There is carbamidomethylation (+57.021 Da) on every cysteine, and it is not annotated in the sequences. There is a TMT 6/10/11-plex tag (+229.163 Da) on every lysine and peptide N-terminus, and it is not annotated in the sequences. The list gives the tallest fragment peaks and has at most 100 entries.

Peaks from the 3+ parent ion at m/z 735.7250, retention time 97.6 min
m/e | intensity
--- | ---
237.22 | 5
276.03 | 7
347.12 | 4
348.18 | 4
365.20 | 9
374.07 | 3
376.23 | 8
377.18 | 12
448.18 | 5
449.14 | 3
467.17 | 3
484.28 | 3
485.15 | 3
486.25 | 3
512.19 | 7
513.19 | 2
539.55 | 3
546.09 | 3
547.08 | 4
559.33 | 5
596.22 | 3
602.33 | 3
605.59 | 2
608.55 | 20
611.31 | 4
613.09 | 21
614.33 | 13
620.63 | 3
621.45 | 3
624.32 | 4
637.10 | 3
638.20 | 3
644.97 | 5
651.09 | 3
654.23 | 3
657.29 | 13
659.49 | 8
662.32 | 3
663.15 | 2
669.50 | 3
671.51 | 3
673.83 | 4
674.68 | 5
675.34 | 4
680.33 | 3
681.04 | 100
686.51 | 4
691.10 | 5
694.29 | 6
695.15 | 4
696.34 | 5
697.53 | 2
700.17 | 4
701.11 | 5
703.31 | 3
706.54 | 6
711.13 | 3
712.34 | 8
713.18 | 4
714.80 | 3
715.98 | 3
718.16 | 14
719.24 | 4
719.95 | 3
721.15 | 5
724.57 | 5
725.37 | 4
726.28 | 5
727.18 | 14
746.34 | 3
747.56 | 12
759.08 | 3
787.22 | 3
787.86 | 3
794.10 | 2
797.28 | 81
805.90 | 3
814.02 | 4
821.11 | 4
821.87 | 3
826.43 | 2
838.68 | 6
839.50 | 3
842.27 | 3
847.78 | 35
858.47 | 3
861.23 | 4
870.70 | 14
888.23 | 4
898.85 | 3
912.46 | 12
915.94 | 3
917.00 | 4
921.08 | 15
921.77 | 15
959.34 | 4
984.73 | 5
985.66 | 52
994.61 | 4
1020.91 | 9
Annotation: 365.20: y3 | 512.19: y4 | 513.19: y4 isotope | 613.09: y5 | 712.34: y6 | 713.18: y6 isotope | 747.56: b12 2+ | 797.28: b13 2+ | 847.78: b14 2+ | 912.46: b15-NH3 2+ or b15-H2O 2+ | 921.08: b15 2+ | 1020.91: b17 2+
Proposed sequence: IMSLVDPNHSGLVTFQAF
How sure: confident, 99%
Alternatives: none close
PTMs: only the fixed ones
Monoisotopic mass: 2204.1503 Da
Mass error: +1.3 ppm
Share of listed intensity explained: 28%
Taxon: Homo sapiens
Termini: one end was not made by the enzyme

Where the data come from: This one is from Homo sapiens. Conditions of this sample: material: cells (streptavidin-enriched proximity-labeled proteins); genotype: doxycycline-inducible AT1R-APEX overexpression; extract: biotin-streptavidin enrichment; method: TMT multiplexed labeling, Orbitrap. The digestion used trypsin. The spectra were recorded with CID fragmentation. The fragment scans are low resolution (about ±0.5 m/z).